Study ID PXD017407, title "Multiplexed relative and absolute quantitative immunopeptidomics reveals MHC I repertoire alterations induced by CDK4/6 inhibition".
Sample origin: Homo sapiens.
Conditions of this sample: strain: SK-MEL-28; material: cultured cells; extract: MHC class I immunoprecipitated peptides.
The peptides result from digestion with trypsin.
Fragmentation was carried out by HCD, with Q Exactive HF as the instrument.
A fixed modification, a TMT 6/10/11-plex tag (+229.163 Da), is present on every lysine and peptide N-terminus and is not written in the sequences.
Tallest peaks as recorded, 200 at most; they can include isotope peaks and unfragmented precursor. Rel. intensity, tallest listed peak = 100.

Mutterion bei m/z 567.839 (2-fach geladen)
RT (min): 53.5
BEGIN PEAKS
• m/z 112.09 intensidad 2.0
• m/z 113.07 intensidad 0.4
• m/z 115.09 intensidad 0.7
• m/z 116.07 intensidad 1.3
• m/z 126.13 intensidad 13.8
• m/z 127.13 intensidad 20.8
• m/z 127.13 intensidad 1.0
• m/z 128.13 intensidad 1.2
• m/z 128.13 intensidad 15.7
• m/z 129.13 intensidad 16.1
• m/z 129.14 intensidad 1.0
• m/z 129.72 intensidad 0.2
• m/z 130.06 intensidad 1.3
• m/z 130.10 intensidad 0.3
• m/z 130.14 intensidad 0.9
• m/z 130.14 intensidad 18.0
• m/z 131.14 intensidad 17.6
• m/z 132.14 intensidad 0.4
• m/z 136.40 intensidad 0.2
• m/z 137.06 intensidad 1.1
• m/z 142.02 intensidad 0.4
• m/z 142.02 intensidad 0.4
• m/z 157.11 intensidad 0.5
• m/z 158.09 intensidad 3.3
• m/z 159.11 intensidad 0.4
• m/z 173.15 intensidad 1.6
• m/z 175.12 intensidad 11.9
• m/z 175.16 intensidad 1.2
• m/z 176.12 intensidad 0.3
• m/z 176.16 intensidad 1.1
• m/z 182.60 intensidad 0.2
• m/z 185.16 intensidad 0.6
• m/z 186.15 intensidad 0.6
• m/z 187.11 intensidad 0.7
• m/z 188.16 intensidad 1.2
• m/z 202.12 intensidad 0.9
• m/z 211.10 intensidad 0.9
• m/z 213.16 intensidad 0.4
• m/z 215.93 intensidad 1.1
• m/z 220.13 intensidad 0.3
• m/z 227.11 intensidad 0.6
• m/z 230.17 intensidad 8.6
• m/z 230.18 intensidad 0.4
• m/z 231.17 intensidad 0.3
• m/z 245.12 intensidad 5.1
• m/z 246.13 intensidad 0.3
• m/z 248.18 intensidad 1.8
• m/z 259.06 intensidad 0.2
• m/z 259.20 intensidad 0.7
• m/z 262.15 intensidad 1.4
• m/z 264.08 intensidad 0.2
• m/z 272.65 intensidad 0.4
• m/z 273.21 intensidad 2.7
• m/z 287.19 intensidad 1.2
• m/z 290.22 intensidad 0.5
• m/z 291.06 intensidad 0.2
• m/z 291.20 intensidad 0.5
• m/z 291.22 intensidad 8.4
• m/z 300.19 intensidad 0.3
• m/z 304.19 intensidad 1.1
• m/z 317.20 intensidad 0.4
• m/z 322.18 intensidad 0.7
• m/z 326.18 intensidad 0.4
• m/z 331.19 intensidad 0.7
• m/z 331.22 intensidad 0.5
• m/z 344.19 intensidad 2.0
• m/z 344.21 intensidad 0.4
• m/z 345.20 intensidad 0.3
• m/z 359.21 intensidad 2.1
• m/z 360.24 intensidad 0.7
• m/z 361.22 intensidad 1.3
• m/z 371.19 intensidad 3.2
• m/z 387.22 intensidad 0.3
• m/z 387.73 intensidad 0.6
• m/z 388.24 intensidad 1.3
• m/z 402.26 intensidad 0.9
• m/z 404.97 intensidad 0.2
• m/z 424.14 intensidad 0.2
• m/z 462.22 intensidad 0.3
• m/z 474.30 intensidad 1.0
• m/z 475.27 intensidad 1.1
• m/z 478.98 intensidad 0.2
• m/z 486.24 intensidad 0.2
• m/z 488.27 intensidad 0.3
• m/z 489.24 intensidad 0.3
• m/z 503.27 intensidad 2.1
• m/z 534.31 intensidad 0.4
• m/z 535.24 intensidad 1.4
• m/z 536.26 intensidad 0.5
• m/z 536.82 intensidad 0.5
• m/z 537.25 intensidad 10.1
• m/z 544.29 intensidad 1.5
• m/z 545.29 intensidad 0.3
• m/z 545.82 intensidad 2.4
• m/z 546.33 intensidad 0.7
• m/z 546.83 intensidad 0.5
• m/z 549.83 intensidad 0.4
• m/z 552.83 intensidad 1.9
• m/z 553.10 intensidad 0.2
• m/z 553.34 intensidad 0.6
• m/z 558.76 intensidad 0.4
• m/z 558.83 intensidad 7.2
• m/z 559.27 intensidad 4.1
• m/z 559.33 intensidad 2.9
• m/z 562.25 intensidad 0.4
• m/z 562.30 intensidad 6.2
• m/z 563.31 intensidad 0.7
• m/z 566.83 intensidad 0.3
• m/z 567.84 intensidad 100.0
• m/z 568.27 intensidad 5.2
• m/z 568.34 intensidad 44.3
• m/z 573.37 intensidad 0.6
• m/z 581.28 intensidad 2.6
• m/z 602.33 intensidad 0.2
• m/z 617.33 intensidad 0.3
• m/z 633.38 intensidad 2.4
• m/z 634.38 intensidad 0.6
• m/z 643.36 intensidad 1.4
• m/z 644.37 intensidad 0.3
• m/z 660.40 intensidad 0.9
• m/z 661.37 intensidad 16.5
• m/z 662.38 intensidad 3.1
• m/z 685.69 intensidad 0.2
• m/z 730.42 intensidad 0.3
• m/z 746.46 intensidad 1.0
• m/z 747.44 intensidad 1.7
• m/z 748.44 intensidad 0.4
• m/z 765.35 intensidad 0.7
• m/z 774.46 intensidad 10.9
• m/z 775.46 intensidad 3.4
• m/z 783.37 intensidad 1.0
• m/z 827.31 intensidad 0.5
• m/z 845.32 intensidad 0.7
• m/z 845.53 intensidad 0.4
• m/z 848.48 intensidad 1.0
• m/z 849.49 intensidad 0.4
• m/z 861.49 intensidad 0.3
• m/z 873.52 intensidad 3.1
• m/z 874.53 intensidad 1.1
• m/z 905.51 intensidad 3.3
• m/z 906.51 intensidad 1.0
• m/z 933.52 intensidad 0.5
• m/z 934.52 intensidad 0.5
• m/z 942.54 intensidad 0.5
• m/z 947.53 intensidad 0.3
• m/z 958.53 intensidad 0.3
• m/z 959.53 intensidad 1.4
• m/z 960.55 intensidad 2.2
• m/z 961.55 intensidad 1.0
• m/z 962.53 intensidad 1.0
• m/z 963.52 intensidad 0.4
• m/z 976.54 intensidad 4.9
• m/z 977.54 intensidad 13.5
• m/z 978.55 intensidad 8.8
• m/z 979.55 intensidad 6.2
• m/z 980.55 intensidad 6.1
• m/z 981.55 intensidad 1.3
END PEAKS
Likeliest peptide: GTSSVIVSR
Match probability: 99%
Mods: only the fixed ones
Intensity explained: 73%
Organism: Homo sapiens
Precursor neutral mass: 1133.663 Da
Order not fixed by the main ion series: none
Peak assignments:
- 175.12: y1 +R
- 262.15: y2 +S
- 361.22: y3 +V
- 474.30: y4 +I
- 573.37: y5 +V
- 660.40: y6 +S
- 747.44: y7 +S
- 848.48: y8 +T
- 287.19: b1 +G
- 388.24: b2 +T
- 475.27: b3 +S
- 562.30: b4 +S
- 661.37: b5 +V
- 774.46: b6 +I
- 873.52: b7 +V
- 157.11: y1-H2O
- 158.09: y1-NH3
- 245.12: y2-NH3
- 344.19: y3-NH3
- 544.29: b4-H2O
- 643.36: b5-H2O
- 942.54: b8-H2O
- 259.20: a1
- 360.24: a2
- 534.31: a4
- 633.38: a5
- 746.46: a6
- 845.53: a7
- 558.83: p-H2O++
- 567.84: p++
- 159.11: internal SV-CO
- 185.16: internal VI-CO
- 187.11: internal SV
- 213.16: internal VI
- 300.19: internal SVI
- 387.22: internal SSVI
- 112.09: immonium R-NH3
- 230.17: intact tag
- 126.13: reporter ion
- 127.13: reporter ion
- 127.13: reporter ion
- 128.13: reporter ion
- 128.13: reporter ion
- 129.13: reporter ion
- 129.14: reporter ion
- 130.14: reporter ion
- 130.14: reporter ion
- 131.14: reporter ion
- 132.14: reporter ion M+1
- 176.12: y1 M+1
- 231.17: intact tag M+1
- 246.13: y2-NH3 M+1
- 345.20: y3-NH3 M+1
- 545.29: b4-H2O M+1
- 559.33: p-H2O++ M+1
- 563.31: b4 M+1
- 568.34: p++ M+1
- 634.38: a5 M+1
- 644.37: b5-H2O M+1
- 662.38: b5 M+1
- 748.44: y7 M+1
- 775.46: b6 M+1
- 849.49: y8 M+1
- 874.53: b7 M+1